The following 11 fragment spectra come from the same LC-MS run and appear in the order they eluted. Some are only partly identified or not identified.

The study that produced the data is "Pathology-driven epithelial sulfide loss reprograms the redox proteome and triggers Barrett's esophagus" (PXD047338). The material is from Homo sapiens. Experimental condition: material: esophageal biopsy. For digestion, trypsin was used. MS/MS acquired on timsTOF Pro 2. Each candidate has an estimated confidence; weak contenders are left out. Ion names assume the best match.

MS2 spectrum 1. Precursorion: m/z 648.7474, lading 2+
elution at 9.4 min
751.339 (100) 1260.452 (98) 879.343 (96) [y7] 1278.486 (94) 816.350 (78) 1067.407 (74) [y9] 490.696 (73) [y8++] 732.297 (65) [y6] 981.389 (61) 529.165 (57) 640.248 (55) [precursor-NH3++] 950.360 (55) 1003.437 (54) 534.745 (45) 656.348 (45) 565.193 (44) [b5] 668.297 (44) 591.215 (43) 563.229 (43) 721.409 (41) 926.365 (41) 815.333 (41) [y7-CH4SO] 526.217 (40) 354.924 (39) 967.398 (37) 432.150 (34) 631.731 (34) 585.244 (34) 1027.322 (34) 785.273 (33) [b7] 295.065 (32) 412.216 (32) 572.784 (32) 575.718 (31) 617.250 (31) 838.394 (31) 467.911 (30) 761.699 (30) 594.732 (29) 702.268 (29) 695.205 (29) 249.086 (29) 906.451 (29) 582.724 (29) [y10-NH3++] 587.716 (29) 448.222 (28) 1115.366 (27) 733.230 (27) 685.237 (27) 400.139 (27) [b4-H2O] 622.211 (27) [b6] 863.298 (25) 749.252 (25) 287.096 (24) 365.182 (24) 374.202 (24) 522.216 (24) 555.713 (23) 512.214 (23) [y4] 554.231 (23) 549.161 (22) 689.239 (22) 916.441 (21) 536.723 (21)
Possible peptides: {"DNSTM[Oxidation]GYMM[Dioxidation]AK": "possible, 45%", "DNSTM[Oxidation]GYM[Dioxidation]MAK": "unlikely, 35%"}
Too few site-determining ions to place the modification firmly.

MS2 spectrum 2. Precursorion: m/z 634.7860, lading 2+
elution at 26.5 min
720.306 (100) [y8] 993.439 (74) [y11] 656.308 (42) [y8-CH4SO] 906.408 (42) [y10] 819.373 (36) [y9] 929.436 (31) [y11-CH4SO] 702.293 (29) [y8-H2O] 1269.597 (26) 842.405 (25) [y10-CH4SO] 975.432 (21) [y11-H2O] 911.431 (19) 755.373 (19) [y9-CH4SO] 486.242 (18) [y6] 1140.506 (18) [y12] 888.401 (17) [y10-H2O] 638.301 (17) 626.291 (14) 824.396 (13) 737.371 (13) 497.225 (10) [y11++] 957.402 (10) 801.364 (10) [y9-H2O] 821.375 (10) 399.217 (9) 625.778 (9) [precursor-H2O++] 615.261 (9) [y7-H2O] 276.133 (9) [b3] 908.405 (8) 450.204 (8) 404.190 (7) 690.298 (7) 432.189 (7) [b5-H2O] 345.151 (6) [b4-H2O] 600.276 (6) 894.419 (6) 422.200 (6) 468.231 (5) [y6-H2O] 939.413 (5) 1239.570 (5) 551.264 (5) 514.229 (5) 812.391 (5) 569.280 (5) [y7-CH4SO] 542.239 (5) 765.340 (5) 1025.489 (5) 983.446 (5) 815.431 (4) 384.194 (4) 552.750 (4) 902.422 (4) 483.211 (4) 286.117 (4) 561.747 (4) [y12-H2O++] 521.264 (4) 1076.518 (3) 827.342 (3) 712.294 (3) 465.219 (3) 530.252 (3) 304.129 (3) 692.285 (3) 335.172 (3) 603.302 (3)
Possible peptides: {"GAFSSVSM[Oxidation]S[Dehydrated]GGAGR": "unlikely, 25%"}

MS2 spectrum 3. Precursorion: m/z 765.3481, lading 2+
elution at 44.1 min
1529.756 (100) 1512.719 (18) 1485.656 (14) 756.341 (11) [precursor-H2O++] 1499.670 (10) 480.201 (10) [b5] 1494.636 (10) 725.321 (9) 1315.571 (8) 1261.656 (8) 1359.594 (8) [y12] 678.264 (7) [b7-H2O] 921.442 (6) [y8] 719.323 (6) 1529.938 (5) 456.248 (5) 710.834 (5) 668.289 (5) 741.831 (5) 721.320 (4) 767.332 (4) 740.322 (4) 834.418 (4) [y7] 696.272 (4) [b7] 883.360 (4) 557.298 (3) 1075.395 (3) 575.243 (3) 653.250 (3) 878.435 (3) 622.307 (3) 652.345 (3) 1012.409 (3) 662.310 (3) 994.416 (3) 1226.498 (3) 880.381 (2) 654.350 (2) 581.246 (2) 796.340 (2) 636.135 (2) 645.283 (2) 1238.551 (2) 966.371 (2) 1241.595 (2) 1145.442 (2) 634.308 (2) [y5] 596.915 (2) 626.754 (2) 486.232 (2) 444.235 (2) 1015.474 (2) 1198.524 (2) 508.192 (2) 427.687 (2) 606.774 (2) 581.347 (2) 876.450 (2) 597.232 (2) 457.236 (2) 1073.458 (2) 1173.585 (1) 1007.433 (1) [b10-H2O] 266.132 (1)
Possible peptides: {"LGAVDESLSEETQK and an aluminium ion in place of three protons (+23.958 Da), position not fixed by the fragments": "possible, 40%"}

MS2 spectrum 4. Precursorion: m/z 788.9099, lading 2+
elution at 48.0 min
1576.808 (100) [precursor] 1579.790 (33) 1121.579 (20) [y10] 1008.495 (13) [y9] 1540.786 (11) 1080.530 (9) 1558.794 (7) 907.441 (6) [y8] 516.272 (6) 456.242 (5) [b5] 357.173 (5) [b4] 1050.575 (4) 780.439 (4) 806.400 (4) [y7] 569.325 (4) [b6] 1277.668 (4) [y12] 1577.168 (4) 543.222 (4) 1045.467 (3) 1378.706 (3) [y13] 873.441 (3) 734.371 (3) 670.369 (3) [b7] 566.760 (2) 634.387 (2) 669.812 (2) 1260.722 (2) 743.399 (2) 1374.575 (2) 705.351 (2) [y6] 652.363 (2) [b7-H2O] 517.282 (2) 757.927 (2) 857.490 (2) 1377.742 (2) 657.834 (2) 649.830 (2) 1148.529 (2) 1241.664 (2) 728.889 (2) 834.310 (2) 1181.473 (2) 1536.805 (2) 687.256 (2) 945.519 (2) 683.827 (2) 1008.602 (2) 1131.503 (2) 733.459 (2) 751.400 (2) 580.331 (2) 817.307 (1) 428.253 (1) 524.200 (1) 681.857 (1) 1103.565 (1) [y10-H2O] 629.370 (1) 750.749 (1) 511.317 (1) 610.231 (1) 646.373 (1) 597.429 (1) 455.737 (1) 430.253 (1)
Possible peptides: {"PTTGVITTTSSQLDR": "confident, 99%"}
PTMs: none
Bond coverage: 8 of 14
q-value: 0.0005
Specificity: one end was not made by the enzyme

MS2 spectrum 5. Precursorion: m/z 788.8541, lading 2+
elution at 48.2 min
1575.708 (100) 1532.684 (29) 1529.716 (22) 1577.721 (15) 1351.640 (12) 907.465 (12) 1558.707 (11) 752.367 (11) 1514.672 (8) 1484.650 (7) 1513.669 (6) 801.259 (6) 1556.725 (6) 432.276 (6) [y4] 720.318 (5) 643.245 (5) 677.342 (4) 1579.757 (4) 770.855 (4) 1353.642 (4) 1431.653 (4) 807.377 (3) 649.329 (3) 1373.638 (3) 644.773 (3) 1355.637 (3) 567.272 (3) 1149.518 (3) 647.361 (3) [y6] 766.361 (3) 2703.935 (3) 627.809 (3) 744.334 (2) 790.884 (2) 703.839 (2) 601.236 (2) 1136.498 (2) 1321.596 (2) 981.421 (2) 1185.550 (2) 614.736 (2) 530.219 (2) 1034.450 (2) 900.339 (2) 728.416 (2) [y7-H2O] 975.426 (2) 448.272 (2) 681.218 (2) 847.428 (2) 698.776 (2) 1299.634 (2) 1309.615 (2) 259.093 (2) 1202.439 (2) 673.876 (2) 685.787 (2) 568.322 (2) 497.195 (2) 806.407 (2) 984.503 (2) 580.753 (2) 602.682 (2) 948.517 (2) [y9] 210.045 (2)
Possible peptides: {"FQEEADSVSQTLAK + an aluminium ion in place of three protons (+23.958 Da) (site open)": "unlikely, 30%"}

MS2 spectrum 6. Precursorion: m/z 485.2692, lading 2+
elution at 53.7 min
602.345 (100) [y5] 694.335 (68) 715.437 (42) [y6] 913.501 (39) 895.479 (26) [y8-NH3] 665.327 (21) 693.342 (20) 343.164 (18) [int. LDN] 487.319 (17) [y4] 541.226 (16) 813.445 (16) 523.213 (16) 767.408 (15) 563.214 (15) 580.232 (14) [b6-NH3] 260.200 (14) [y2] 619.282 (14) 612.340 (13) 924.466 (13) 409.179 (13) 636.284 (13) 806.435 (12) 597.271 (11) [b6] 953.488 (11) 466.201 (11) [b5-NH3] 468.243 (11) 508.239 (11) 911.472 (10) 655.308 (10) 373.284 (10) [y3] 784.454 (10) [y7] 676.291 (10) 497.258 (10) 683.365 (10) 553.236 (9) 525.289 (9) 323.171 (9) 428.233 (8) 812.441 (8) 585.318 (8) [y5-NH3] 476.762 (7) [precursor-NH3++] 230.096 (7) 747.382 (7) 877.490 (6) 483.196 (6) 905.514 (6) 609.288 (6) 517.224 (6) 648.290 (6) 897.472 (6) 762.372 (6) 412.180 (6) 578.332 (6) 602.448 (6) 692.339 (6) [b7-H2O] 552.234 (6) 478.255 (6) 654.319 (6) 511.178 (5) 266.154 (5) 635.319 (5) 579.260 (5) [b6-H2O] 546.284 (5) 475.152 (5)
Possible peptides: {"GQS[Dehydrated]LDNLIK": "probable, 85%"}
PTMs: dehydration on S3
Bond coverage: 6 of 8
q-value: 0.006

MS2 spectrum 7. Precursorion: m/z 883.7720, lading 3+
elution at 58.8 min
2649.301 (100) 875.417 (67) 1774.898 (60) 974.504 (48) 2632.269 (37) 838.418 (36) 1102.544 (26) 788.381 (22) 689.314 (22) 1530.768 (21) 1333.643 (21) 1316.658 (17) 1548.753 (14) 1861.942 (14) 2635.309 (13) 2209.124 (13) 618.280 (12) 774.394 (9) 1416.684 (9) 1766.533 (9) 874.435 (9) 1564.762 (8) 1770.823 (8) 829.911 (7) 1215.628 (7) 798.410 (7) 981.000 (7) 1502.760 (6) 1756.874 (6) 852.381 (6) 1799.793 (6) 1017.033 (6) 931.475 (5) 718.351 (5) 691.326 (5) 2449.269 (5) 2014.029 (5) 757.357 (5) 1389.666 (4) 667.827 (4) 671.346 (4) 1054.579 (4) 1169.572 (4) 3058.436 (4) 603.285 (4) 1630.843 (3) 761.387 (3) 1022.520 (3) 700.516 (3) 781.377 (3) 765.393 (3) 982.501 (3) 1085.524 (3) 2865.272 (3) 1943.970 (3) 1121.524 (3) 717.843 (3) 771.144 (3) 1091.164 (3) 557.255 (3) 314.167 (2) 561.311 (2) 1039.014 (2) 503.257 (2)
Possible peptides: unassigned

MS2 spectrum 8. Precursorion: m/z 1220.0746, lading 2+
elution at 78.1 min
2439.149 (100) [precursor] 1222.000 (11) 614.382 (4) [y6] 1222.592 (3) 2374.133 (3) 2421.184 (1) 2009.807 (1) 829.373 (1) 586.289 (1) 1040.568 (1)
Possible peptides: {"TPFAATSSM[Oxidation]GLETEEQEPSIIGK": "possible, 55%"}

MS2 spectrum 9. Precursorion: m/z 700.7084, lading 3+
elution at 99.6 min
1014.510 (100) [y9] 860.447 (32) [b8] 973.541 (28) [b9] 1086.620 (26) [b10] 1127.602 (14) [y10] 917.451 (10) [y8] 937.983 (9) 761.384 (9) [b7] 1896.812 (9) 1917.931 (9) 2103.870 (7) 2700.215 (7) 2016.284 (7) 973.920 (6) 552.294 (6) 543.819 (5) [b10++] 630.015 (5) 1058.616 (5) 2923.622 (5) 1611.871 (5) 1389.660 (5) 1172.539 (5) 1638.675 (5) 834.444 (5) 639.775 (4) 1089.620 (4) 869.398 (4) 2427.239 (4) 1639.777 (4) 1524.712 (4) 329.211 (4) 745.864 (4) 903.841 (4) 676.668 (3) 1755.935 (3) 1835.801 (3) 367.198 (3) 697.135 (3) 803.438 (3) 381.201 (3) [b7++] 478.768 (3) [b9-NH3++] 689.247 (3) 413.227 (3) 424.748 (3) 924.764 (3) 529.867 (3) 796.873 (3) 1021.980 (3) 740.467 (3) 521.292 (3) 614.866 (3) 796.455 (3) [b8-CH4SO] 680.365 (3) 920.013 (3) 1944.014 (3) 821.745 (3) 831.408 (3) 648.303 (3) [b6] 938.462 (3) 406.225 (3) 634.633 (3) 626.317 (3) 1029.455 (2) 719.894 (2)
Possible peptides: {"GKDLSM[Oxidation]IVLLPN[Deamidated]EIDGLQK": "possible, 60%", "GKDLSM[Oxidation]IVLLPNEIDGLQ[Deamidated]K": "unlikely, 20%"}
Too few site-determining ions to place the modification firmly.

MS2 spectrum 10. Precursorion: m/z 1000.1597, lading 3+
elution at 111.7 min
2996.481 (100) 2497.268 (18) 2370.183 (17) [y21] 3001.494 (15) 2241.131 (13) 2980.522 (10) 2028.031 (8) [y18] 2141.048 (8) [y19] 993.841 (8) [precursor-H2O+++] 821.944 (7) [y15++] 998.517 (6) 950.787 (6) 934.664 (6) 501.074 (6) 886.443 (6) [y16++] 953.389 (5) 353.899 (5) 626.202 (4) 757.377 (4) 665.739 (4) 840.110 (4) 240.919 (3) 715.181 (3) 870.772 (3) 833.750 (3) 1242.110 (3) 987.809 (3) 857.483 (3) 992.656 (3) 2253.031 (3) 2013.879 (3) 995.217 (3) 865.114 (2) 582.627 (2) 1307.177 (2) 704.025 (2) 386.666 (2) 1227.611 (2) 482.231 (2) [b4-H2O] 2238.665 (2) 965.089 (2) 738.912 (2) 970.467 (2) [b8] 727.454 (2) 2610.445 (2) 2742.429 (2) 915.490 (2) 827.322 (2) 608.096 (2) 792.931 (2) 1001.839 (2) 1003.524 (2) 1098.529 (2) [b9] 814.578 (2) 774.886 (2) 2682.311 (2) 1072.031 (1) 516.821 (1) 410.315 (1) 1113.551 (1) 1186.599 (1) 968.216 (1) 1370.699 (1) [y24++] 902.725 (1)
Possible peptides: {"EQELQQTLQQEQSVLDQLRGEAEAAR as its M+1 isotope": "unlikely, 30%"}

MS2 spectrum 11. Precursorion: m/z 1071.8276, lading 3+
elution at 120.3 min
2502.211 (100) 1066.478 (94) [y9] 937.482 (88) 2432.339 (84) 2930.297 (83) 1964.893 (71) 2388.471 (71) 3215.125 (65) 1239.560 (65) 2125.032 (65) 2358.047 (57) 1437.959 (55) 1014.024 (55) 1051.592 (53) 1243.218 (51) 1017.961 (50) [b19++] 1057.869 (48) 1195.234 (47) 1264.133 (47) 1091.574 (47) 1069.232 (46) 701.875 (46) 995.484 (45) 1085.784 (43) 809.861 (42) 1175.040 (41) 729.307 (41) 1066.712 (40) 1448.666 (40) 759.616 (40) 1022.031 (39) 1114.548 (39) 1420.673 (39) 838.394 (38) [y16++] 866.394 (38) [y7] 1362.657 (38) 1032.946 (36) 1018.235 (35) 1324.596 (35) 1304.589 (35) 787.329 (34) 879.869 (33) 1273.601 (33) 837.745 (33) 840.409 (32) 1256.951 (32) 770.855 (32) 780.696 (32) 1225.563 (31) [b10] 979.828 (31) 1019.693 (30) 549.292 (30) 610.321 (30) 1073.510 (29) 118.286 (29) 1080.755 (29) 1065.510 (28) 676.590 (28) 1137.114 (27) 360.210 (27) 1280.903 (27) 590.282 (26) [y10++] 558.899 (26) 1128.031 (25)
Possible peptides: {"KSDLFQDDLYPDTAGPEAALEAEEW[Trp->Kynurenin]VSGR": "unlikely, 35%"}